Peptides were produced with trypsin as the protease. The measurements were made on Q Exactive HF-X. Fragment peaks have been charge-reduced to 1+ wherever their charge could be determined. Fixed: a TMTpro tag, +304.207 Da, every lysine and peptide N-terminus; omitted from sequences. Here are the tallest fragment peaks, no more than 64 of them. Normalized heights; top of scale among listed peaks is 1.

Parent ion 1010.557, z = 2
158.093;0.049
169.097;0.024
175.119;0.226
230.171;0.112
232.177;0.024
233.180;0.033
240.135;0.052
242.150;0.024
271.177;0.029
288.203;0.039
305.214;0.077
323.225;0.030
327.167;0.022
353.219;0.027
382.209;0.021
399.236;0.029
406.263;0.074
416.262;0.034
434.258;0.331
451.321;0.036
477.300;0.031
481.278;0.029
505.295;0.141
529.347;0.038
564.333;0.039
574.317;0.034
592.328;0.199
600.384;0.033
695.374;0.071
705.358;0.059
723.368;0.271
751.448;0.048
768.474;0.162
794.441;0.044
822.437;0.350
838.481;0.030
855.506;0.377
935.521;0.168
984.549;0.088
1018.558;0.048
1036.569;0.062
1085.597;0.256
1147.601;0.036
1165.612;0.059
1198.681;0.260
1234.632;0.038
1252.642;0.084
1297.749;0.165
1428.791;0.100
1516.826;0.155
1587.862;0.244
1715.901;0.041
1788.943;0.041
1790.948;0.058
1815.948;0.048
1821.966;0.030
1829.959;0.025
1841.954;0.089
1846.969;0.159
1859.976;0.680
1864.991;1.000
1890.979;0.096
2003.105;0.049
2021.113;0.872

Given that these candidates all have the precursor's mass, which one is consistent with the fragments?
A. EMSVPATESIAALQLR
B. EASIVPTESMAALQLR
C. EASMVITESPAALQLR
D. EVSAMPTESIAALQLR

C, which is EASMVITESPAALQLR. Matched b and y fragment ions: 6 for A, 9 for B, 21 for C and 8 for D.

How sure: 0.99
Peaks accounted for: y8 (855.51), b5 (822.44), b1 (434.26), b4 (723.37), y11 (1198.68), y10 (1085.60), y1 (175.12), b3 (592.33), b6 (935.52), y12 (1297.75), y7 (768.47), b2 (505.30), y13 (1428.79), y9 (984.55), b9 (1252.64), intact tag (305.21), a1 (406.26), a4 (695.37), b7 (1036.57), b8 (1165.61), b4-H2O (705.36), int(PAA) (240.14), y1-NH3 (158.09), y7-NH3 (751.45), b7-H2O (1018.56), a5 (794.44), b14-NH3 (1715.90), y2 (288.20), a3 (564.33), y4 (529.35), b9-H2O (1234.63), b8-H2O (1147.60), b3-H2O (574.32), y3 (416.26), y5 (600.38), a2 (477.30), y8-NH3 (838.48), y2-NH3 (271.18), y3-NH3 (399.24), int(PAALQ) (481.28), int(PAAL) (353.22), int(PA) (169.10), int(LQ) (242.15), int(SPAA) (327.17)